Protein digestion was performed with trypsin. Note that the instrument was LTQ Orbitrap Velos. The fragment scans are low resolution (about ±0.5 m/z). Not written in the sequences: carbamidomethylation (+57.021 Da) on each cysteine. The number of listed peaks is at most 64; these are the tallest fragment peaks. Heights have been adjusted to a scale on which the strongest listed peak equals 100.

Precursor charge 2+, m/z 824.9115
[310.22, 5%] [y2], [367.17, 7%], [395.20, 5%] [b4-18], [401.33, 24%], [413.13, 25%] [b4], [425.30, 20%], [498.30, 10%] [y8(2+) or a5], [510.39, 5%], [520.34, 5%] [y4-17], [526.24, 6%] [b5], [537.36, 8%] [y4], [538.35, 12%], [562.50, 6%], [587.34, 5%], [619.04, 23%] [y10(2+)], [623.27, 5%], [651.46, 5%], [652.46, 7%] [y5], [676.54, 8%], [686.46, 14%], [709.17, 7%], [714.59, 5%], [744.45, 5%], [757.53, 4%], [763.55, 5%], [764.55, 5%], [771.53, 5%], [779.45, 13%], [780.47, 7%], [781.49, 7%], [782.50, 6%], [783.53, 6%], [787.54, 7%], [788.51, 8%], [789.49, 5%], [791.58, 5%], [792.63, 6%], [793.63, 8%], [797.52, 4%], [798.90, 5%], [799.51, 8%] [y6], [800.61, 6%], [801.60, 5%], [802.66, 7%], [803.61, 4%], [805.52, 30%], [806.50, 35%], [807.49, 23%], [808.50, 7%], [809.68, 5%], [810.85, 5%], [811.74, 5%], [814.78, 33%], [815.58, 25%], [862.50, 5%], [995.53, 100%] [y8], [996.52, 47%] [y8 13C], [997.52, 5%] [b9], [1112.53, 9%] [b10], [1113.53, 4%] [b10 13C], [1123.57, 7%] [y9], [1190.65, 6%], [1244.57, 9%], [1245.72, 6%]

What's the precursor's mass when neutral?
It comes to 1647.808 Da, via (m/z − 1.00728) × 2.

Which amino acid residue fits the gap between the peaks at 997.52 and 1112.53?
Between the peaks lies a gap of 115.01, matching aspartate (D), for which the residue mass is 115.03.

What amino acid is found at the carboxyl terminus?
The residue is lysine (K).

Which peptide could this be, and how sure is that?
[Gln->pyro-Glu]-QADDLKPVFDQVYK
Posterior probability: 0.99

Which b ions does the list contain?
b4, b5, b9 and b10.

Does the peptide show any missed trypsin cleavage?
There are none.

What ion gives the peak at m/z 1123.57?
That peak, m/z 1123.57, is y9: the last 9 residues (KPVFDQVYK), charge 1+.

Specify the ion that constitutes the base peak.
m/z 995.53 is y8: the last 8 residues (PVFDQVYK), charge 1+.